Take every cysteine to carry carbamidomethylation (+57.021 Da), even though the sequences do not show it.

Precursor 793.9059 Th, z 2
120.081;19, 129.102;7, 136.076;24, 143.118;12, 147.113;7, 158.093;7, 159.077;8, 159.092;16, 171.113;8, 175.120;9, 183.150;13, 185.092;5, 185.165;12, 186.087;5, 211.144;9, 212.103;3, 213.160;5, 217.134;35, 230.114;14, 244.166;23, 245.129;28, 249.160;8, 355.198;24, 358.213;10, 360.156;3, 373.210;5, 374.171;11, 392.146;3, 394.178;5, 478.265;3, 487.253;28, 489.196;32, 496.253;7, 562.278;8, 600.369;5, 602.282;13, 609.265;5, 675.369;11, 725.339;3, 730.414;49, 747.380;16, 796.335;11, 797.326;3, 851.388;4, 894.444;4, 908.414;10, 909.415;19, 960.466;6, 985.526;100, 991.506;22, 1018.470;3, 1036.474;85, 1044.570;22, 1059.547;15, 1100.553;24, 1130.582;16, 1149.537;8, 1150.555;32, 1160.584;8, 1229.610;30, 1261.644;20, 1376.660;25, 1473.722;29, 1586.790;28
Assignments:
  175.120 y1
  562.278 y4
  675.369 y5
  985.526 y8
  1100.553 y9
  1229.610 y10
  1376.660 y11
  1473.722 y12
  211.144 b2
  358.213 b3
  487.253 b4
  602.282 b5
  158.093 y1-NH3
  894.444 b8-H2O
  183.150 a2
  374.171 PFE internal
  392.146 FED internal
  489.196 PFED internal
  120.081 imm(F)
Hits:
* IPFEDPNVLNLCR (near certain)
Theoretical neutral mass: 1585.7923 Da; Bond coverage: 8 of 12; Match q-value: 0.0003; Protein: PHO88 protein (SMACR_08796, A0A8S8ZDN2); Organism: Sordaria macrospora; Observed mass: 1585.797 Da; Residues the ladder does not order: P6-V8, N10-C12

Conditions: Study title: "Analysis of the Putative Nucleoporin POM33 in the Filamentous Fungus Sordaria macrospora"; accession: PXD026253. Origin (species): Sordaria macrospora. Recorded for this sample: material: mycelium; medium: biomalt maize medium (BMM), liquid; time: 3 days growth; extract: anti-TagRFP-T pulldown, in-gel tryptic digest. Digest: trypsin. What were the spectra measured on? Q Exactive HF. Note that fragments of known charge are reported as if singly charged.